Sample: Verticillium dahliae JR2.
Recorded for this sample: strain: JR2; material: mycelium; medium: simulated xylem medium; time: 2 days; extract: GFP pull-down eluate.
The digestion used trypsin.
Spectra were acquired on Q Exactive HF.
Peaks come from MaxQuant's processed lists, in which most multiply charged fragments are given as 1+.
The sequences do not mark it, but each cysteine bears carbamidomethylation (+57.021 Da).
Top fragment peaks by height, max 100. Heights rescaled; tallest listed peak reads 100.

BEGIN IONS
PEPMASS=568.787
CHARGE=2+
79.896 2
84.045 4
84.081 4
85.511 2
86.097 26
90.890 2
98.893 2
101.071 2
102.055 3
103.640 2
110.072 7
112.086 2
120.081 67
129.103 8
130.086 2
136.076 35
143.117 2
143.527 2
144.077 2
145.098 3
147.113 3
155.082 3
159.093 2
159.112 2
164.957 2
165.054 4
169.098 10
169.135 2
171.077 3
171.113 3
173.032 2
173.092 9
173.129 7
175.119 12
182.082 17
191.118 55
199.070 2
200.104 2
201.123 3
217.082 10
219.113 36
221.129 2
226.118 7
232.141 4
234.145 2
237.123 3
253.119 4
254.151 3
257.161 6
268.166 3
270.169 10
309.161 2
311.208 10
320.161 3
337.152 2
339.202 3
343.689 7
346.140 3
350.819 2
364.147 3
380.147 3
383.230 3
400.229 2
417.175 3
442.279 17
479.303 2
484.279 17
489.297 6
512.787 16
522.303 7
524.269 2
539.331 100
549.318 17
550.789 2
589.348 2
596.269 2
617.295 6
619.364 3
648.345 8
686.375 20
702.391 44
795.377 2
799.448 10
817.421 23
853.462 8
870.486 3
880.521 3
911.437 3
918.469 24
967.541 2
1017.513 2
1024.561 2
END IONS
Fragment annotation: y1 (175.119); y2 (232.141); y4 (442.279); y5 (539.331); y5++ (270.169); y6 (702.391); y7 (817.421); y8 (918.469); b2 (219.113); b3 (320.161); y5-NH3 (522.303); y9-H2O++ (524.269); b4-H2O (417.175); a2 (191.118); int. LG-CO (143.117); int. LG (171.113); int. TD-H2O (199.070); int. TD (217.082); int. PLG (268.166); int. TDY (380.147); imm(L/I) (86.097); imm(R-NH3) (112.086); imm(F) (120.081); imm(Y) (136.076)
Proposed peptides:
* AFTDYPPLGR (prob. 90%)
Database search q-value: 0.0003